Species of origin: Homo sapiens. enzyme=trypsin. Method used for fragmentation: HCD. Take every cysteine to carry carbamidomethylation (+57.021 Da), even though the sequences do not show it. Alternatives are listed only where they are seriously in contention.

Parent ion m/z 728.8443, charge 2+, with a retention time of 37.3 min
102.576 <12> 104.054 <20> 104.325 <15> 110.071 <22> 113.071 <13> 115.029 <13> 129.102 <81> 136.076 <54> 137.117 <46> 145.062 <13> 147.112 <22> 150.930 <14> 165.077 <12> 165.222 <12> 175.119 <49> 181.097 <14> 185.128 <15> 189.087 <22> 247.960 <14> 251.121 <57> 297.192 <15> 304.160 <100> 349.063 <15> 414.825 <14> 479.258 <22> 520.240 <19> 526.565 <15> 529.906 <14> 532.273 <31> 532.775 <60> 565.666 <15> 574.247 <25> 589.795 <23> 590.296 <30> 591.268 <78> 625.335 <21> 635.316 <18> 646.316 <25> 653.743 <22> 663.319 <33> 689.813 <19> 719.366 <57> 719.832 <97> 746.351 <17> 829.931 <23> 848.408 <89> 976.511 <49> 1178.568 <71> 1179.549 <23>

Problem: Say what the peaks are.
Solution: Imm-M (104.054), y1 (175.119), a2 (251.121), y2 (304.160), y4 (520.240), y9++ (532.273), y5-NH3 (574.247), y10++ (589.795), y10++ isotope (590.296), y5 (591.268), y11++ (663.319), y6 (719.366), parent-H2O++ (719.832), y7 (848.408), y8 (976.511), y10 (1178.568)

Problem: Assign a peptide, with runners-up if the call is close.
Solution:
* MFDSKEKASEER (confidence 99%)